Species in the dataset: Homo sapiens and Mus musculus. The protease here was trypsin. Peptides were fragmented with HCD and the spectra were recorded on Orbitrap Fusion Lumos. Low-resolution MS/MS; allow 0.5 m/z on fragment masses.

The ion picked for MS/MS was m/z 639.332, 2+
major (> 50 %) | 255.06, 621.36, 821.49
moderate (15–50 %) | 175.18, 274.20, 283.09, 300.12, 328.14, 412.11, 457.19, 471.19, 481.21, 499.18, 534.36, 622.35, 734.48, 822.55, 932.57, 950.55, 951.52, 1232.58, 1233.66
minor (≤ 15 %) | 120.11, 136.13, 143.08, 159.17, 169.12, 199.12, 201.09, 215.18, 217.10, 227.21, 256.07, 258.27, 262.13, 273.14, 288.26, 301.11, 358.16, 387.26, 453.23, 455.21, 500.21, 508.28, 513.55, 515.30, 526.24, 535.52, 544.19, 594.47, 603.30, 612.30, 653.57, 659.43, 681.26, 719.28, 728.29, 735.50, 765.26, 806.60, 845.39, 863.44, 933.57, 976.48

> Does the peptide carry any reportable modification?
Yes, it bears N-ethylmaleimide on C1.

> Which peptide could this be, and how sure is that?
C[+125.0477]VESLSFIVR (firm)

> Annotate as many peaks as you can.
175.18 (y1), 274.20 (y2), 387.26 (y3), 534.36 (y4), 621.36 (y5), 734.48 (y6), 821.49 (y7), 950.55 (y8), 328.14 (b2), 457.19 (b3), 544.19 (b4), 603.30 (y5-H2O), 932.57 (y8-H2O), 526.24 (b4-H2O), 201.09 (a1), 300.12 (a2), 863.44 (a7), 976.48 (a8), 120.11 (imm(F)), 535.52 (y4 M+1), 622.35 (y5 M+1), 735.50 (y6 M+1), 822.55 (y7 M+1), 933.57 (y8-H2O M+1), 951.52 (y8 M+1)

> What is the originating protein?
Golgi-specific brefeldin A-resistance guanine nucleotide exchange factor 1 (GBF1, Q92538, Homo sapiens), residues 1393 to 1402 (shared; other genes: 1).